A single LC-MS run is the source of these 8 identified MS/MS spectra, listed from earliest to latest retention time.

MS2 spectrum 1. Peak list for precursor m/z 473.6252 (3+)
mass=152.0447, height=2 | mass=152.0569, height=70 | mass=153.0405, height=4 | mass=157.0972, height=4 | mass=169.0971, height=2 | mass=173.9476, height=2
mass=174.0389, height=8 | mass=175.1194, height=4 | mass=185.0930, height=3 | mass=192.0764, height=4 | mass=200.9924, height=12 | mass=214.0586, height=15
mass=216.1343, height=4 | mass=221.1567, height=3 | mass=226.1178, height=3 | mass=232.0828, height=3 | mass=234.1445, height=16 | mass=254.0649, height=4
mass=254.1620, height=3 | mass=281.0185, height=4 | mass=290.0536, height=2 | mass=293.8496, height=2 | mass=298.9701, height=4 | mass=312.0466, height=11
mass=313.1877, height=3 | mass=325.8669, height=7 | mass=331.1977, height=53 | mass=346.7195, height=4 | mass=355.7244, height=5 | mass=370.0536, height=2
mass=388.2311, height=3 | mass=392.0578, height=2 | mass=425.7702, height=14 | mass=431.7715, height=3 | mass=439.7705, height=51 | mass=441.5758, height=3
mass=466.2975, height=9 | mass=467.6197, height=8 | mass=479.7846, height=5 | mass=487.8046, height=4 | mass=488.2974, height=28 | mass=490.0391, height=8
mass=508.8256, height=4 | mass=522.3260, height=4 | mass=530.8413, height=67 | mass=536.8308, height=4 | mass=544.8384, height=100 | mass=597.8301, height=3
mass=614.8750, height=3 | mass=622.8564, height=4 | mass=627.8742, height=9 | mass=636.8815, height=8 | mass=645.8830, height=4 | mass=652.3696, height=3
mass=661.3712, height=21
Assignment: RRKPATPAPLPSK (0.99)
Error: +1.4 ppm
Protein match: Uncharacterized protein (SPO1352a, V5V0J8)
Species: Ruegeria pomeroyi
Order taken from the database: R1-K3, P4-T6, P7-A8
Peak labels:
- 157.10: y3-H2O(2+)
- 169.10: internal PA
- 185.09: internal PS
- 216.13: y2-H2O
- 221.16: b3(2+)
- 234.14: y2
- 313.19: y3-H2O
- 331.20: y3
- 346.72: b6-H2O(2+)
- 355.72: b6(2+)
- 439.77: b8(2+)
- 467.62: prec-H2O(3+)
- 479.78: b9-NH3(2+)
- 488.30: b9(2+)
- 544.84: b10(2+)
- 627.87: b12-H2O(2+)
- 636.88: b12(2+)

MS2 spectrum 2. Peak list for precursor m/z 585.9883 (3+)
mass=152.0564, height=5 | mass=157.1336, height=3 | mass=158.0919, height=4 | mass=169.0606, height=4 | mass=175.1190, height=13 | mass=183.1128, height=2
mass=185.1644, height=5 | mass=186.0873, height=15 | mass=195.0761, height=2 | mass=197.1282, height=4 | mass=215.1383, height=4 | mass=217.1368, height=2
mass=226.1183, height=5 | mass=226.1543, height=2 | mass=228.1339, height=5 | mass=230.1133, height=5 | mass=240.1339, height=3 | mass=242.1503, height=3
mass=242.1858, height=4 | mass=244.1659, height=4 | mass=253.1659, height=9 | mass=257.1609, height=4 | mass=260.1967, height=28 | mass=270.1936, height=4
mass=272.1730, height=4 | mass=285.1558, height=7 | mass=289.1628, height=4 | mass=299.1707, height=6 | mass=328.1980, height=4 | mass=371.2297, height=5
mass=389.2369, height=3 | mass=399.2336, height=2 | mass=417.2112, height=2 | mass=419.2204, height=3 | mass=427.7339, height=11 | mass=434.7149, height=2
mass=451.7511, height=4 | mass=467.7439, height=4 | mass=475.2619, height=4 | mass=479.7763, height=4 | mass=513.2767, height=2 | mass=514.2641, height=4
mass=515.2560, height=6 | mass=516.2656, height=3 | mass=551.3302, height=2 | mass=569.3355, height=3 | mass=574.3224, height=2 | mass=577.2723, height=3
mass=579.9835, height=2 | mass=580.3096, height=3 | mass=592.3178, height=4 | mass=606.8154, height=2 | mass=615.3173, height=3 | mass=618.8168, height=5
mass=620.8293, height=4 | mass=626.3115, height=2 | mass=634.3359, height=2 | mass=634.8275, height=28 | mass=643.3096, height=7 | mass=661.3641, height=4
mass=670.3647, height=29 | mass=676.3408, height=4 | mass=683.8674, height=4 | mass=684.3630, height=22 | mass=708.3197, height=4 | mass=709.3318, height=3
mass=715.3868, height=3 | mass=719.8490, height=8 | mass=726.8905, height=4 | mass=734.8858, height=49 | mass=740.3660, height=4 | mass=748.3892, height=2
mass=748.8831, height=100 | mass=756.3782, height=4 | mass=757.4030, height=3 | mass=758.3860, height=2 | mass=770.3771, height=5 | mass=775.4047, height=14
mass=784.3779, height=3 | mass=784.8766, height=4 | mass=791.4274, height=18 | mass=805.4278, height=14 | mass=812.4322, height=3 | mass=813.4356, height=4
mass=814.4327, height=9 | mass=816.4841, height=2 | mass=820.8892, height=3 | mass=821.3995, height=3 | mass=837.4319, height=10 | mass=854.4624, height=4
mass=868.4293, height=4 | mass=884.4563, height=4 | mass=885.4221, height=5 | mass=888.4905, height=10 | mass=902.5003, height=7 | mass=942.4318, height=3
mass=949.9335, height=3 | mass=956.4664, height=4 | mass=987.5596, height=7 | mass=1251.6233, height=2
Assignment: LRENQGRPPYGVELK (0.99)
Error: +0.2 ppm
Protein match: 3-methylmercaptopropionyl-CoA ligase (dmdB, Q5LRT0)
Species: Ruegeria pomeroyi
Order taken from the database: L1-R2, Q5-R7, P8-G11
Peak labels:
- 242.19: y2-H2O
- 253.17: b2-NH3
- 260.20: y2
- 270.19: b2
- 371.23: y3-H2O
- 389.24: y3
- 399.23: b3
- 417.21: internal PYGV
- 419.22: b7-NH3(2+)
- 427.73: b7(2+)
- 451.75: y8(2+)
- 467.74: b8-NH3(2+)
- 513.28: b4
- 514.26: internal PPYGV
- 516.27: b9-NH3(2+)
- 579.98: prec-H2O(3+)
- 580.31: prec-NH3(3+)
- 626.31: b11-NH3(2+)
- 634.83: b11(2+)
- 643.31: internal PPYGVE
- 670.36: y12-H2O(2+)
- 684.36: b12(2+)
- 734.89: y13-H2O(2+)
- 740.37: b13-NH3(2+)
- 748.88: b13(2+)
- 805.43: b14(2+)
- 813.44: y14-NH3(2+)
- 837.43: b7-NH3
- 854.46: b7
- 902.50: y8
- 1251.62: b11-NH3
Probably co-isolated: GQVINSVSVGGR [z=2] - y1 175.12, b2 186.09, b3 285.16, y3 289.16, y5 475.26, y7 661.36, y8 775.40, y9 888.49, y10 987.56

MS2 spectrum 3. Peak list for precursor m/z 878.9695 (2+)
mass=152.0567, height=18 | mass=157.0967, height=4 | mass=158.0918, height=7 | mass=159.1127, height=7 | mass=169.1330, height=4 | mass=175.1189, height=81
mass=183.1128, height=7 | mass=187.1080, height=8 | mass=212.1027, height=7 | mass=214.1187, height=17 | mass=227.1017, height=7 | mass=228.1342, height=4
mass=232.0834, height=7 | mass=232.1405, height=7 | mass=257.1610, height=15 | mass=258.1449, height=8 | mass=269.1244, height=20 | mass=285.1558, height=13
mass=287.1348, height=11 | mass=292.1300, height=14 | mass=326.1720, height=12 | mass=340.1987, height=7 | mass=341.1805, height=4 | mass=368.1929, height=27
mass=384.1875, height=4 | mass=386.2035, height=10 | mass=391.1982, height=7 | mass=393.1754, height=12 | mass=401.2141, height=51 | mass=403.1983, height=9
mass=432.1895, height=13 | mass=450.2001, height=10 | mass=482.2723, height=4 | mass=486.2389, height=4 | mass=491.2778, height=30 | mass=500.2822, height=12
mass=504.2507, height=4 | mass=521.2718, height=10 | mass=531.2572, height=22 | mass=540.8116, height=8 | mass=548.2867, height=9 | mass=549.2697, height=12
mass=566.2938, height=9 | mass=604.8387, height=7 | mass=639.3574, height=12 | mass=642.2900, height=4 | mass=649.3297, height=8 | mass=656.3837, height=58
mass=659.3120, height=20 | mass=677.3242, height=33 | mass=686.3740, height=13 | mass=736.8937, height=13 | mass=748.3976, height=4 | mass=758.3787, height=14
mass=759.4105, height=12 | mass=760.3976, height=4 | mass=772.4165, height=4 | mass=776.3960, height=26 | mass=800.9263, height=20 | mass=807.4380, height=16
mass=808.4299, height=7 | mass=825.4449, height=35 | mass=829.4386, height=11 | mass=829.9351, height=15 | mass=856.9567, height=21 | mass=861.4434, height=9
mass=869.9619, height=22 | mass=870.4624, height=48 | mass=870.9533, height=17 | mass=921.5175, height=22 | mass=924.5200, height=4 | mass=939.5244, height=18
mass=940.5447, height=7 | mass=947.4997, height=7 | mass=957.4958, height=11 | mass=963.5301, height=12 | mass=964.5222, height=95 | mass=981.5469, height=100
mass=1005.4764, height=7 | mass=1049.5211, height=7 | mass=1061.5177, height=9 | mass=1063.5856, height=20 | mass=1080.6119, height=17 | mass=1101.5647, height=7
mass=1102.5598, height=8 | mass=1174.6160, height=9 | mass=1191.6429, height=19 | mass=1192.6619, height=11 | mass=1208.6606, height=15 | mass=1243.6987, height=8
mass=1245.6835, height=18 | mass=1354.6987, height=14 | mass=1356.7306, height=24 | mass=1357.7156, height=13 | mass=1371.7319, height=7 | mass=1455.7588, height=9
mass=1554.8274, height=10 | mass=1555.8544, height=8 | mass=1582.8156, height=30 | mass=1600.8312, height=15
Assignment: VGGATYQVPVEVRPER (0.99)
Error: -1.3 ppm
Protein match: Small ribosomal subunit protein uS7 (rpsG, Q5LMR3)
Species: Ruegeria pomeroyi
Order taken from the database: P9-E11, V12-R13, P14-E15
Peak labels:
- 157.10: b2
- 158.09: y1-NH3
- 175.12: y1
- 214.12: b3
- 227.10: internal PE
- 228.13: internal QV
- 257.16: a4
- 285.16: b4
- 287.13: y2-NH3
- 292.13: internal YQ
- 326.17: internal PVE
- 368.19: b5-H2O
- 384.19: y3-NH3
- 386.20: b5
- 391.20: internal YQV
- 393.18: internal TYQ
- 401.21: y3
- 482.27: y8-H2O(2+)
- 491.28: y8(2+)
- 521.27: a6
- 531.26: b6-H2O
- 540.81: y9(2+)
- 549.27: b6
- 604.84: y10(2+)
- 639.36: y5-NH3
- 649.33: a7
- 656.38: y5
- 659.31: b7-H2O
- 677.32: b7
- 686.37: y11(2+)
- 736.89: y12(2+)
- 748.40: a8
- 758.38: b8-H2O
- 772.42: y13(2+)
- 776.40: b8
- 800.93: y14(2+)
- 829.44: y15(2+)
- 829.94: y15(2+)+i
- 869.96: prec-H2O(2+)
- 870.46: prec-NH3(2+)
- 963.53: y8-H2O
- 964.52: y8-NH3
- 981.55: y8
- 1063.59: y9-NH3
- 1080.61: y9
- 1101.56: b11
- 1102.56: b11+i
- 1191.64: y10-NH3
- 1208.66: y10
- 1354.70: y11-NH3
- 1356.73: b13
- 1371.73: y11
- 1455.76: y12-NH3
- 1554.83: a15
- 1582.82: b15
- 1600.83: y14

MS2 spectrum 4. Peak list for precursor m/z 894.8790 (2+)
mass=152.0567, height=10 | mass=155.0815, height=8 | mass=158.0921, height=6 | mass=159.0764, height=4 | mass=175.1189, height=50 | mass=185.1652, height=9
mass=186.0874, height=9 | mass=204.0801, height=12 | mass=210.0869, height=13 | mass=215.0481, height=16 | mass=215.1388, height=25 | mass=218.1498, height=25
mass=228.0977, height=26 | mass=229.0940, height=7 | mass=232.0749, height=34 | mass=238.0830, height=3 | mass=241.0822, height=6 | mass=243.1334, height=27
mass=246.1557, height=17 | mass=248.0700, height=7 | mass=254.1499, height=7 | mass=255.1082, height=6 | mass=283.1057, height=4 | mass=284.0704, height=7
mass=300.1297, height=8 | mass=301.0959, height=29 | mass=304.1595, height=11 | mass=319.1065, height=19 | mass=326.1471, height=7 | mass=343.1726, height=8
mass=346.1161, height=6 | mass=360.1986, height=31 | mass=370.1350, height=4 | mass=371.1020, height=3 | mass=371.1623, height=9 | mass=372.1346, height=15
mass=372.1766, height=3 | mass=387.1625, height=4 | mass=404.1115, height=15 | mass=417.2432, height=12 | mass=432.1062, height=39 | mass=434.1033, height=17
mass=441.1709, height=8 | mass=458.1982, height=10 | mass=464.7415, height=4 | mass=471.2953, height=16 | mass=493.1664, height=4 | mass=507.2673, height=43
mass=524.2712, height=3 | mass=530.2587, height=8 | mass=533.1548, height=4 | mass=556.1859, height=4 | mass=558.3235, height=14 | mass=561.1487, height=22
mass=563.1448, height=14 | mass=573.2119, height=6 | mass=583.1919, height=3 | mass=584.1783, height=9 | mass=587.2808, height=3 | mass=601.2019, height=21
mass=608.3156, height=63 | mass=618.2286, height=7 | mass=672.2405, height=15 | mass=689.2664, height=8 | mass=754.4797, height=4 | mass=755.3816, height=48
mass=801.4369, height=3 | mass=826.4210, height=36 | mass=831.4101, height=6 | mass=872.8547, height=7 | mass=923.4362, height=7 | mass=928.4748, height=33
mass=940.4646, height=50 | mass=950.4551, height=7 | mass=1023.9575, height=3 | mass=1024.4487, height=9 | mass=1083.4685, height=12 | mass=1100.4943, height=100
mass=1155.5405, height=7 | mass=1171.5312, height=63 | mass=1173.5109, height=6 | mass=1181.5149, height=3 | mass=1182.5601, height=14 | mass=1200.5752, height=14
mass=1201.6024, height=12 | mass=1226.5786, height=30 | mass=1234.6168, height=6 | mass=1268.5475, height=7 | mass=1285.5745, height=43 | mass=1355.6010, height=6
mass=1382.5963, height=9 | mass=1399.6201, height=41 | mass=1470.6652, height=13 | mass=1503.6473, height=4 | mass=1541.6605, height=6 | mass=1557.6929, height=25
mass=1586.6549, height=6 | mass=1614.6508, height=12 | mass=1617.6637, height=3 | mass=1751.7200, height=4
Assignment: AC[+57.0215]SANNAC[+57.0215]NAFTFNAR (0.99)
Error: -1.9 ppm
Protein match: PAN domain protein (SPO0133, Q5LWT4)
Species: Ruegeria pomeroyi
Order taken from the database: A1-C2
Peak labels:
- 158.09: y1-NH3
- 159.08: internal SA
- 175.12: y1
- 186.09: internal AN
- 204.08: a2
- 229.09: internal NN
- 232.07: b2
- 246.16: y2
- 248.07: internal C[+57.0215]S
- 300.13: internal ANN
- 301.10: b3-H2O
- 319.11: b3
- 343.17: y3-NH3
- 346.12: internal NAC[+57.0215]
- 360.20: y3
- 372.13: b4-H2O
- 387.16: internal SANN
- 507.27: y4
- 601.20: b6-NH3
- 608.32: y5
- 618.23: b6
- 672.24: b7-NH3
- 689.27: b7
- 755.38: y6
- 826.42: y7
- 923.44: y8-NH3
- 940.46: y8
- 1083.47: y9-NH3
- 1100.49: y9
- 1171.53: y10
- 1268.55: y11-NH3
- 1285.57: y11
- 1382.60: y12-NH3
- 1399.62: y12
- 1470.67: y13
- 1557.69: y14
- 1586.65: a15
- 1614.65: b15

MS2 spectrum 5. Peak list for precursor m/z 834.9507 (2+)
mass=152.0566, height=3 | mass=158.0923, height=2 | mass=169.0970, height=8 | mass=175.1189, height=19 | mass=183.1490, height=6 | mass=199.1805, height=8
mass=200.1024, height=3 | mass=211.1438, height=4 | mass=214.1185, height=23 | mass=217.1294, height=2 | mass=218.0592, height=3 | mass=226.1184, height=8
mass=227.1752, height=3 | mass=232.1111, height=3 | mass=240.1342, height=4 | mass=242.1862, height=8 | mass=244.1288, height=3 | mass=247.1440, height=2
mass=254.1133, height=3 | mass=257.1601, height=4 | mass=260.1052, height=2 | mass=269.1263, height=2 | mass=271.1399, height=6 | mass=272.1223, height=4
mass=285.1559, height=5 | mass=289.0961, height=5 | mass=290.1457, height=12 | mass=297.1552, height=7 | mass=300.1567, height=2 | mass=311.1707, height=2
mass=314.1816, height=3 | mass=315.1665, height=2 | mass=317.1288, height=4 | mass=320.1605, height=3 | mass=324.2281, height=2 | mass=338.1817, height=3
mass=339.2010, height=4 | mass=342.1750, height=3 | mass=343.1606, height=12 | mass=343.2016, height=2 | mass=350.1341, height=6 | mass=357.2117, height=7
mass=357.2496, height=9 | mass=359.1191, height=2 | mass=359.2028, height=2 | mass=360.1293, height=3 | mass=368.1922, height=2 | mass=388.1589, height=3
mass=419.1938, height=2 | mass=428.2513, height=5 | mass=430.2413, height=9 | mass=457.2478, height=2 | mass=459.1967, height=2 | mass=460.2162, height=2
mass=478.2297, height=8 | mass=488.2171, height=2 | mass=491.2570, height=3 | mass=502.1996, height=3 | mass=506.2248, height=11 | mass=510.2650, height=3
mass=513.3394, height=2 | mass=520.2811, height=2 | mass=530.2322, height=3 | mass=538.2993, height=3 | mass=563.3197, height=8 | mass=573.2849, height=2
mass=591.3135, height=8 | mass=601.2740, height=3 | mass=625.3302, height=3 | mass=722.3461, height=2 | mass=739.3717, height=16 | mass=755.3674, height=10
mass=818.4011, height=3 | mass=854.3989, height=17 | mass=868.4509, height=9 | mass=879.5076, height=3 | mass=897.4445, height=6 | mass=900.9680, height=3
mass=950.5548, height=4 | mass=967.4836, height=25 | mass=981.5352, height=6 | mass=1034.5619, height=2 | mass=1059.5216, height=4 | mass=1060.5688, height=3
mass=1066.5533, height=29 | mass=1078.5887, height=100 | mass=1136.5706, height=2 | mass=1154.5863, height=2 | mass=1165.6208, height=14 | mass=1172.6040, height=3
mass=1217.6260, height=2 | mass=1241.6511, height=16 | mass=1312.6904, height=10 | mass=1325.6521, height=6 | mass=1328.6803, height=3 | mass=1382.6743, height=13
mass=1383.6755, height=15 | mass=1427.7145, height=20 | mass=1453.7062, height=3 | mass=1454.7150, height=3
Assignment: LKDAYPILYTSATGR (0.99)
Error: -0.9 ppm
Protein match: Glycine dehydrogenase (decarboxylating) (gcvP, Q5LLG8)
Species: Ruegeria pomeroyi
Order taken from the database: L1-K2, Y9-T10, S11-G14
Peak labels:
- 158.09: y1-NH3
- 175.12: y1
- 242.19: b2
- 315.17: internal KDA
- 324.23: internal PIL
- 339.20: b3-H2O
- 350.13: internal DAY
- 357.21: b3
- 428.25: b4
- 478.23: internal KDAY
- 491.26: y5
- 563.32: a5
- 591.31: b5
- 755.37: y7
- 868.45: y8
- 981.54: y9
- 1060.57: b9-NH3
- 1078.59: y10
- 1241.65: y11
- 1312.69: y12
- 1427.71: y13
Probably co-isolated: AAAAGC[+57.0215]VVIDNSSLYR [z=2] - b3 214.12, b4 285.16, y2 338.18, b5 342.18, y4 538.30, b7 601.27, y5 625.33, y6 739.37, y7 854.40, y8 967.48, y9 1066.55, y10 1165.62, y11 1325.65, y12 1382.67, y13 1453.71

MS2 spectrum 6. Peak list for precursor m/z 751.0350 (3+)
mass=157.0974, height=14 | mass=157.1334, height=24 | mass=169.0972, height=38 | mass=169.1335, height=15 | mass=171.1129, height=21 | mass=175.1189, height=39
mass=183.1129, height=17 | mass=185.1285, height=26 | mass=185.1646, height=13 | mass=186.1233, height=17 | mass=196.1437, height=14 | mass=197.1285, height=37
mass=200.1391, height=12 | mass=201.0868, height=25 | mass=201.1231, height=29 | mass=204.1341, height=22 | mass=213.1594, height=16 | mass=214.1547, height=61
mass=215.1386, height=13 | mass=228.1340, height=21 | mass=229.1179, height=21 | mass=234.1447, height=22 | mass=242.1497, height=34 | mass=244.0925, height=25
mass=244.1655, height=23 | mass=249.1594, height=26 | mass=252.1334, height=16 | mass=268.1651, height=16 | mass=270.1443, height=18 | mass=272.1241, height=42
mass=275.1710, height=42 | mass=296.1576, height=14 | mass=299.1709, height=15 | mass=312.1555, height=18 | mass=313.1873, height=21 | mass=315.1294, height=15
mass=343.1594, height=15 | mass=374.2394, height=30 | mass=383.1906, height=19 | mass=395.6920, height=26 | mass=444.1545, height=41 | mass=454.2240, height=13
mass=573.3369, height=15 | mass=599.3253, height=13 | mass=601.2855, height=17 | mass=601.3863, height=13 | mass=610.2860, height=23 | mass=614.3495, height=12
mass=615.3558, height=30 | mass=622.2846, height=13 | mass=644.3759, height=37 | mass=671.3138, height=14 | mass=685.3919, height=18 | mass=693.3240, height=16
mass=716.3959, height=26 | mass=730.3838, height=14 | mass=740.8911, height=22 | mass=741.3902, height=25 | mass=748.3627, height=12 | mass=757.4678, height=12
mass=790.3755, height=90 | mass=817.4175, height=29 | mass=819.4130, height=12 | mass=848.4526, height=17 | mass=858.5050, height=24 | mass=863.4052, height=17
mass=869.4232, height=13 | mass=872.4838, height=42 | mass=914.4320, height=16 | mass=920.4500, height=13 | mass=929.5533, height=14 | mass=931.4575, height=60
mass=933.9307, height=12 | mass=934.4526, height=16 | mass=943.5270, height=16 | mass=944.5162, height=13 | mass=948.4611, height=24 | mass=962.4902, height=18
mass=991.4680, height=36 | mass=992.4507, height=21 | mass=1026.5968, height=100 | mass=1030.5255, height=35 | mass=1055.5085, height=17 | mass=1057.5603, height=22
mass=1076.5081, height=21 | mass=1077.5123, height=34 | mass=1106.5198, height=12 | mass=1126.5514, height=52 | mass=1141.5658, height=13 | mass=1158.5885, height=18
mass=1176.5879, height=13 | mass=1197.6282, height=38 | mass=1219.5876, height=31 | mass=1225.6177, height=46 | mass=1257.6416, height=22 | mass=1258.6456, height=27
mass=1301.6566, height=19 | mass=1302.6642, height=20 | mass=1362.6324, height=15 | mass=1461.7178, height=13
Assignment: VGDLEFRLC[+57.0215]ELEPAC[+57.0215]DISK (0.90)
Error: +7.6 ppm
Protein match: Cell division coordinator CpoB (cpoB, Q5LNU6)
Species: Ruegeria pomeroyi
Order taken from the database: F6-R7, L8-E10, L11-E12, C15-I17, S18-K19
Peak labels:
- 157.10: b2
- 234.14: y2
- 272.12: b3
- 395.69: y7(2+)
- 601.29: b10-H2O(2+)
- 610.29: b10(2+)
- 622.28: y5
- 693.32: y6
- 790.38: y7
- 817.42: b7
- 869.42: y14(2+)
- 933.93: y15(2+)
- 1076.51: y18(2+)
- 1219.59: b10
- 1461.72: b12
Probably co-isolated: APVDAFFDQVQVNSDNQVVR [z=3] - b2 169.10, y1 175.12, b3 268.17, b4 383.19, y5 615.36, y6 730.38, b7 748.36, y8 931.46, y9 1030.53, y10 1158.59

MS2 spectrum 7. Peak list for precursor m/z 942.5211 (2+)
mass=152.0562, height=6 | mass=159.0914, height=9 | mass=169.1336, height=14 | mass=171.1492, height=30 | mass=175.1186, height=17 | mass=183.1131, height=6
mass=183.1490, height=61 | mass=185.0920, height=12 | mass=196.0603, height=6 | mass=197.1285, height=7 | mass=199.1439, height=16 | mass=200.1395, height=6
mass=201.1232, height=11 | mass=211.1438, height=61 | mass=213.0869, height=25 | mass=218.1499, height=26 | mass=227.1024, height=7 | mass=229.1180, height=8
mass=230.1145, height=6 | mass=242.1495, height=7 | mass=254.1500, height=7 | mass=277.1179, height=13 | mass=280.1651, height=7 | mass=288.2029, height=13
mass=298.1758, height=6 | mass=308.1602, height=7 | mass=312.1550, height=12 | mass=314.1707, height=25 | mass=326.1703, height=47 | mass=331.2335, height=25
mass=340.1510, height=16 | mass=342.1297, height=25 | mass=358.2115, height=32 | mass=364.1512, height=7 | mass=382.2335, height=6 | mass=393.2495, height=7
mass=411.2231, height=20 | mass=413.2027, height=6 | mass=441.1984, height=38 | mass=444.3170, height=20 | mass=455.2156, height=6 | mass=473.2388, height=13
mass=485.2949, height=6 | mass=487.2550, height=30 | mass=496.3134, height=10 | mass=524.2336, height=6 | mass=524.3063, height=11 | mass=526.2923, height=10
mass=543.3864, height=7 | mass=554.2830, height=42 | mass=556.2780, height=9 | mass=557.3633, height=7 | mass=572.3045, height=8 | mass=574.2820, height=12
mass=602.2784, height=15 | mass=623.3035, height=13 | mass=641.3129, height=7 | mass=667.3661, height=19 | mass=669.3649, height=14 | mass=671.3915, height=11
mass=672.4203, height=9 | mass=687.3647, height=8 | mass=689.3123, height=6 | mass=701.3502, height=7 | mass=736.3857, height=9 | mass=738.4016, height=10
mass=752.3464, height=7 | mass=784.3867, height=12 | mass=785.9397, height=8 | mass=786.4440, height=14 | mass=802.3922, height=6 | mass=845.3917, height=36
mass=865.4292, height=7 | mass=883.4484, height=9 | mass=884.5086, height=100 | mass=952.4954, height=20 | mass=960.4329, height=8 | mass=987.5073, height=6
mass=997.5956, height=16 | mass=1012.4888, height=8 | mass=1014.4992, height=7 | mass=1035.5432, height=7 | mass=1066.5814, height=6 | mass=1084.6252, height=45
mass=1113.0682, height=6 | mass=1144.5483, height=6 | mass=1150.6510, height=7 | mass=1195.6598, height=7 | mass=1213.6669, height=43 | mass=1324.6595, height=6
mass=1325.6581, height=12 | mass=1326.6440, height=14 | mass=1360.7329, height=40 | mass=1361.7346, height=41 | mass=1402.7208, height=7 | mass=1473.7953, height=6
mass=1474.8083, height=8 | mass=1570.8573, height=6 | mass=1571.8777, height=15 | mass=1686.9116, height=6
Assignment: VVDPLFESLPDEVIIAK (0.99)
Error: -0.8 ppm
Protein match: Formate dehydrogenase, alpha subunit, putative (SPO1796, Q5LSH2)
Species: Ruegeria pomeroyi
Order taken from the database: P10-E12, A16-K17
Peak labels:
- 171.15: a2
- 199.14: b2
- 200.14: y2-H2O
- 201.12: y2-NH3
- 218.15: y2
- 280.17: internal SLP-H2O
- 298.18: internal SLP
- 312.16: internal VDP
- 314.17: b3
- 326.17: internal DPL
- 331.23: y3
- 342.13: internal PDE
- 358.21: internal PLF
- 364.15: internal FES
- 411.22: b4
- 413.20: internal SLPD
- 441.20: internal PDEV
- 444.32: y4
- 455.22: internal LPDE
- 473.24: internal DPLF
- 487.26: internal PLFE
- 496.31: a5
- 524.31: b5
- 543.39: y5
- 554.28: internal PDEVI
- 667.37: internal PDEVII
- 785.94: y14(2+)
- 786.44: y14(2+)+i
- 884.51: y8
- 997.60: y9
- 1084.63: y10
- 1195.66: y11-H2O
- 1213.67: y11
- 1360.73: y12
- 1361.73: y12+i
- 1570.86: y14

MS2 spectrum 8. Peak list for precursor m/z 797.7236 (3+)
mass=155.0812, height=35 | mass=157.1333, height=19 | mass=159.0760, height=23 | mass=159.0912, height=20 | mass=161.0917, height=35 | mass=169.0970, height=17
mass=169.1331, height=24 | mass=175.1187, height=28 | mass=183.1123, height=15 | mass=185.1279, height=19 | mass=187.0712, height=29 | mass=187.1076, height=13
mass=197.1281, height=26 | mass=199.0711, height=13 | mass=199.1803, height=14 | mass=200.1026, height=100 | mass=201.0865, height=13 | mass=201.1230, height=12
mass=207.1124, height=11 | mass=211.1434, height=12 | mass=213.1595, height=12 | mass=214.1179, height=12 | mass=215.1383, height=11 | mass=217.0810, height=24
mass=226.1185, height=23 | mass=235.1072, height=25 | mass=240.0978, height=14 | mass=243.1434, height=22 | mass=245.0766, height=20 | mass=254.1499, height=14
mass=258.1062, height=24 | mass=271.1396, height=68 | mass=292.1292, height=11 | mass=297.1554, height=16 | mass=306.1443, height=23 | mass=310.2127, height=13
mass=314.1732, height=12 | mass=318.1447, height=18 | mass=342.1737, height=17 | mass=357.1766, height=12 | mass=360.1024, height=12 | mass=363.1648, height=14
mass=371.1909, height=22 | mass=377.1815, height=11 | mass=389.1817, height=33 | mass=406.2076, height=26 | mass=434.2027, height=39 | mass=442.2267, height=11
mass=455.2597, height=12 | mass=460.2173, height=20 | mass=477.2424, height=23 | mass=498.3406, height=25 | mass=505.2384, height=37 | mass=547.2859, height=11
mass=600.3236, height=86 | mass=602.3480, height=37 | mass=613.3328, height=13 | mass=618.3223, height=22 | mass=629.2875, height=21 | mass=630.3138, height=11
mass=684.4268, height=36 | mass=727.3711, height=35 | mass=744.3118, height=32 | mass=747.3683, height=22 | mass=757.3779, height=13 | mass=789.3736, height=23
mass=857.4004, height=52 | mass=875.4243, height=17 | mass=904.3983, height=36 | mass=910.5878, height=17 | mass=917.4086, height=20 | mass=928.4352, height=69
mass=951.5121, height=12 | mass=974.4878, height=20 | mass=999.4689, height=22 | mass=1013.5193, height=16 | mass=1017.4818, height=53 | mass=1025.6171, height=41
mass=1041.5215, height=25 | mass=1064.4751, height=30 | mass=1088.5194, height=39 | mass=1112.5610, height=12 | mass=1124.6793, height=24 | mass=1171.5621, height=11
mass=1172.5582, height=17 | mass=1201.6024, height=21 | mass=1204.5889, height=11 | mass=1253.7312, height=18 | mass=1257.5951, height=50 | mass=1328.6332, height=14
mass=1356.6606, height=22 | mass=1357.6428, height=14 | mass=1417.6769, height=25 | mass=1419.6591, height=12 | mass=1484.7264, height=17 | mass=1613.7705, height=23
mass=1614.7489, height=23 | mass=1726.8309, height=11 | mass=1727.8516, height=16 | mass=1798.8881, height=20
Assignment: GAAAYALEQVSELALDRLDEDAA (0.99)
Error: -4.7 ppm
Protein match: Xylose repressor, putative (SPO0860, Q5LV42)
Species: Ruegeria pomeroyi
Order taken from the database: G1-A3, S11-E12, R17-D21
Peak labels:
- 161.09: y2
- 200.10: b3
- 214.12: internal AAA
- 243.14: a4
- 258.11: y3-H2O
- 271.14: b4
- 306.14: internal AAY
- 314.17: internal ALE
- 357.18: internal EQV
- 360.10: internal DED
- 371.19: internal LEQ
- 377.18: internal AAAY
- 406.21: a5
- 434.20: b5
- 442.23: internal ALEQ
- 477.24: a6
- 505.24: b6
- 618.32: b7
- 747.37: b8
- 789.37: y7
- 875.42: b9
- 904.40: y8
- 974.49: b10
- 999.47: y9-H2O
- 1017.48: y9
- 1088.52: y10
- 1172.56: b12-H2O
- 1201.60: y11
- 1417.68: y13

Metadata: The study covers Alteromonas macleodii and Ruegeria pomeroyi DSS-3. Conditions of this sample: strain: DSS-3; material: cells; medium: glucose + acetate. The protein sample was treated with trypsin for digestion. Acquisition was done on Orbitrap Fusion.